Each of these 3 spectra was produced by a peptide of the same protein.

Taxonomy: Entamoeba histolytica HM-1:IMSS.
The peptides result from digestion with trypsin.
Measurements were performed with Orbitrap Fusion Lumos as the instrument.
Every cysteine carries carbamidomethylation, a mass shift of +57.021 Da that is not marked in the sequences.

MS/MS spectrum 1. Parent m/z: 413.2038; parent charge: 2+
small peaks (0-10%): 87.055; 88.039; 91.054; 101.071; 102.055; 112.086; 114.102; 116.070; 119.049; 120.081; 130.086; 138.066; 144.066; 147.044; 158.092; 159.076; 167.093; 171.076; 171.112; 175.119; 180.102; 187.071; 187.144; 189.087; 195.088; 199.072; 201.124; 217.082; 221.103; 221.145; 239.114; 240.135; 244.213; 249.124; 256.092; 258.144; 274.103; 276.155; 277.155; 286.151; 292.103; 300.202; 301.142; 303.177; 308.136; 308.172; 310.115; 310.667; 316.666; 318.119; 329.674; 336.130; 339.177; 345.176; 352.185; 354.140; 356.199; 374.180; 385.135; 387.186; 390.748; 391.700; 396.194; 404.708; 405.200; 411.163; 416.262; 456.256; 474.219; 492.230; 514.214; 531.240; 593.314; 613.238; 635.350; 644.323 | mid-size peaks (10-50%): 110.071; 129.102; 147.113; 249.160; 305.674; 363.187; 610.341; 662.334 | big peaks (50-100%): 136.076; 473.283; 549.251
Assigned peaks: 102.055: E immonium, 129.102: y(1)-H2O, 130.086: y(1)-NH3, 136.076: Y immonium, 147.113: y(1), 159.076: internal GE-CO, 171.112: internal LG, 187.071: internal GE, 189.087: internal ES-CO, 199.072: internal ES-H2O, 217.082: internal ES, 249.160: a(2), 256.092: internal GES-H2O, 258.144: y(2)-H2O, 274.103: internal GES, 276.155: y(2), 277.155: b(2), 345.176: y(3)-H2O, 363.187: y(3), 387.186: internal LGES, 474.219: y(4)-H2O, 492.230: y(4), 531.240: y(5)-H2O, 549.251: y(5), 644.323: y(6)-H2O, 662.334: y(6)
Candidate sequences: {"YLGESEK": "99%"}

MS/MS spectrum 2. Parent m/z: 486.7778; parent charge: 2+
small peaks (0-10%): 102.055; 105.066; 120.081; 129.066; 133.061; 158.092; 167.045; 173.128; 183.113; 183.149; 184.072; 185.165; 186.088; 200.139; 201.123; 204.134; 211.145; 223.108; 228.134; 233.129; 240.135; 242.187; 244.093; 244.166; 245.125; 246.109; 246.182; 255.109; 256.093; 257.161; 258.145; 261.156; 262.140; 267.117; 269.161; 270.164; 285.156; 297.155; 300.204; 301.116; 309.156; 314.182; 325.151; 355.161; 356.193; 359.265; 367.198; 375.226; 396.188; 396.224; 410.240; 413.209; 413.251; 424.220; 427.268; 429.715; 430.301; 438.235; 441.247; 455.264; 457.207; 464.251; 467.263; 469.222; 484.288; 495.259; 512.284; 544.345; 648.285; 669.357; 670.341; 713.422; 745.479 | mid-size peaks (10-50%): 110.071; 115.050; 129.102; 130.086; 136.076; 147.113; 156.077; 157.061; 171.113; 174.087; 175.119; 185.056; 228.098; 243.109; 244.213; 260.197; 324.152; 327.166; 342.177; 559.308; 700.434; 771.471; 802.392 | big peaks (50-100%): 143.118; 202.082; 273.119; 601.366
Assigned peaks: 129.102: y(1)-H2O, 130.086: y(1)-NH3, 143.118: internal AV-CO, 147.113: y(1), 158.092: internal NA-CO, 171.113: internal AV, 174.087: a(2), 184.072: b(2)-H2O, 185.056: b(2)-NH3, 186.088: internal NA, 202.082: b(2), 228.134: internal AVG, 242.187: y(2)-H2O, 243.109: internal GNA, 245.125: a(3), 255.109: b(3)-H2O, 256.093: b(3)-NH3, 260.197: y(2), 273.119: b(3), 285.156: internal NAV, 342.177: internal NAVG, 355.161: b(4)-NH3, 359.265: y(3), 430.301: y(4), 544.345: y(5), 601.366: y(6), 700.434: y(7), 771.471: y(8)
Candidate sequences: {"SNAVGNAVLK": "99%"}

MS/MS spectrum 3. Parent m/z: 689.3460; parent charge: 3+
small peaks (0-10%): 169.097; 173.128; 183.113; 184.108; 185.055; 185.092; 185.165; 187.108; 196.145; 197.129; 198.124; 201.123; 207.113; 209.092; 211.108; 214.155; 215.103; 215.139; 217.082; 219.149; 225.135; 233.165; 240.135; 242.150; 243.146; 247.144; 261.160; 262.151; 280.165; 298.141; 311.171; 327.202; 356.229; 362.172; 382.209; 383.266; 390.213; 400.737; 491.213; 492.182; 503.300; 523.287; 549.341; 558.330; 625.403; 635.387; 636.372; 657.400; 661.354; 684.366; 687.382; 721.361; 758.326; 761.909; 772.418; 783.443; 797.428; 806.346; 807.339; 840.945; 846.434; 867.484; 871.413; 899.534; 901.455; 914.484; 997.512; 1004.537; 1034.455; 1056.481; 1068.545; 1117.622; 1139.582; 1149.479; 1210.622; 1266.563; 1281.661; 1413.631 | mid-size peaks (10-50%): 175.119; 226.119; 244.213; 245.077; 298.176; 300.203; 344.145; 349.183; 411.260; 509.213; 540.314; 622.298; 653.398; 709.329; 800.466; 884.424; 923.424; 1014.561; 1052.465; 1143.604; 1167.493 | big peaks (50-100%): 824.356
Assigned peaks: 173.128: internal SI-CO, 175.119: y(1), 183.113: internal SI-H2O, 185.092: internal PS, 187.108: internal VD-CO, 201.123: internal SI, 215.103: internal VD, 217.082: internal DE-CO, 219.149: internal FV-CO, 225.135: b(2)-H2O, 226.119: b(2)-NH3, 233.165: internal IF-CO, 243.146: b(2), 245.077: internal DE, 247.144: internal FV, 261.160: internal IF, 262.151: y(2), 280.165: internal PSI-H2O, 298.176: internal PSI, 327.202: b(6)^2, 344.145: internal VDE, 349.183: y(3), 362.172: internal FVD, 400.737: b(7)^2, 411.260: internal PSII, 491.213: internal FVDE, 492.182: y(4)-NH3, 509.213: y(4), 523.287: b(5)-NH3, 540.314: b(5), 558.330: internal PSIIF, 622.298: y(5), 625.403: a(6), 635.387: b(6)-H2O, 636.372: b(6)-NH3, 653.398: b(6), 657.400: internal PSIIFV, 709.329: y(6), 783.443: b(7)-NH3, 800.466: b(7), 806.346: y(7)-H2O, 824.356: y(7), 899.534: b(8), 923.424: y(8), 1014.561: b(9), 1034.455: y(9)-H2O, 1052.465: y(9), 1143.604: b(10), 1149.479: y(10)-H2O, 1167.493: y(10), 1266.563: y(11), 1413.631: y(12)
Candidate sequences: {"NKPSIIFVDEVDSLCSSR": "99%"}

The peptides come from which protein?
Vacuolar sorting protein VPS4, putative (EHI_118900, C4LYN8).

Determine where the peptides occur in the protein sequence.
SNAVGNAVLK (94-103), YLGESEK (184-190), NKPSIIFVDEVDSLCSSR (202-219).

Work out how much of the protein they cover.
In residues: 35 of 419, or 8%.